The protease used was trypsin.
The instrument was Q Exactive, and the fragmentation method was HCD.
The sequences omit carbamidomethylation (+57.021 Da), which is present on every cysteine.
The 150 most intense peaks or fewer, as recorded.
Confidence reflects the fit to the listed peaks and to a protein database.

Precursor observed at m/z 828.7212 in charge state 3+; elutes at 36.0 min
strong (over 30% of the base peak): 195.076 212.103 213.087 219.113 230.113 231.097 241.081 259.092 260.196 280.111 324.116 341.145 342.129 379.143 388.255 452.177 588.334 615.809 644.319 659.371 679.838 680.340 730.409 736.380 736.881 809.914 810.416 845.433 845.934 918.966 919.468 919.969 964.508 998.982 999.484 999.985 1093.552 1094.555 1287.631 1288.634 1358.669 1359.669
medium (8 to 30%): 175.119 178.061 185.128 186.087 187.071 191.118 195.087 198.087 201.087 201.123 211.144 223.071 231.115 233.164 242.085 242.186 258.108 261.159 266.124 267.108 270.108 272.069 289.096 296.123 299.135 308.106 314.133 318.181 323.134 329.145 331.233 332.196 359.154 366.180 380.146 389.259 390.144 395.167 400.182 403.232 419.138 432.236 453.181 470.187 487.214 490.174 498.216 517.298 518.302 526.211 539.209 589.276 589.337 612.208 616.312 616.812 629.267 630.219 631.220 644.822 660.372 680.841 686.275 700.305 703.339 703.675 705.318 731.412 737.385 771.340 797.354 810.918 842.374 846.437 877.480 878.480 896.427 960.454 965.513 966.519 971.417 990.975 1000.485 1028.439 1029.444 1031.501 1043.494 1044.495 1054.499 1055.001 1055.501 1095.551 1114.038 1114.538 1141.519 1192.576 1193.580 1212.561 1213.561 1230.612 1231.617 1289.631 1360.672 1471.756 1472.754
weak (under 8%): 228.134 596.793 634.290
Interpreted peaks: 230.11: internal-TQ, 231.10: a2, 388.26: y4, 241.08: b2-H2O, 379.14: internal-CFA, 341.15: internal-ETQ-H2O, 342.13: b3-H2O, 259.09: b2, 999.48: y19 2+ 13C, 964.51: y10, 845.93: y17 2+ 13C, 1093.55: y11, 219.11: internal-FA, 845.43: y17 2+, 1287.63: y13, 919.47: y18 2+ 13C, 809.91: y16 2+, 260.20: y2, 999.99: y19 2+ 13C2, 810.42: y16 2+ 13C, 736.38: y15 2+, 1358.67: y14, 1359.67: y14 13C, 679.84: y14 2+, 918.97: y18 2+, 1288.63: y13 13C, 730.41: y8, 998.98: y19 2+, 212.10: internal-TQ-H2O, 736.88: y15 2+ 13C, 680.34: y14 2+ 13C, 644.32: y13 2+, 919.97: y18 2+ 13C2, 659.37: y7, 615.81: y12 2+, 1094.56: y11 13C, 280.11: internal-CF-CO, 588.33: y6, 308.11: internal-CF, 195.09: internal-GH, 630.22: b5-H2O, 517.30: y5, 470.19: b4-H2O, 965.51: y10 13C, 846.44: y17 2+ 13C2, 258.11: internal-AEG, 616.31: y12 2+ 13C, 191.12: internal-FA-CO, 810.92: y16 2+ 13C2, 877.48: y9, 1230.61: y12, 1472.75: y15 13C, 1055.00: y20-NH3 2+ 13C, 366.18: internal-FAF, 737.39: y15 2+ 13C2, 359.15: internal-ETQ, 644.82: y13 2+ 13C, 1231.62: y12 13C, 1055.50: y20-NH3 2+ 13C2, 1054.50: y20-NH3 2+, 266.12: internal-AGH, 1360.67: y14 13C2, 332.20: internal-AFL, 526.21: internal-CFAF, 1289.63: y13 13C2, 390.14: internal-TQC, 267.11: internal-HE, 380.15: internal-CFA 13C, 329.15: internal-AAEG, 389.26: y4 13C, 1471.76: y15, 731.41: y8 13C, 331.23: y3, 395.17: internal-AGHE, 616.81: y12 2+ 13C2, 680.84: y14 2+ 13C2, 589.34: y6 13C, 201.09: internal-AE, 289.10: internal-QC, 1000.49: y19 2+ 13C3, 878.48: y9 13C, 233.16: internal-FL-CO, 261.16: internal-FL, 1095.55: y11 13C2, 660.37: y7 13C, 185.13: internal-LA, 242.09: b2-H2O 13C, 231.12: internal-TQ 13C, 242.19: y2-H2O, 403.23: internal-AFLA, 966.52: y10 13C2, 187.07: internal-EG, 631.22: b5-H2O 13C, 518.30: y5 13C
Proposed sequence: EETQCFAFLAGHESFAAAEGAIK, 99%
PTMs: only the fixed ones
Mass error: -0.4 ppm
Share of listed intensity explained: 78%
Bond coverage: 19 of 22
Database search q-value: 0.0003
Measured neutral mass: 2483.142 Da
Stretches of unproven order: T3-Q4, I22-K23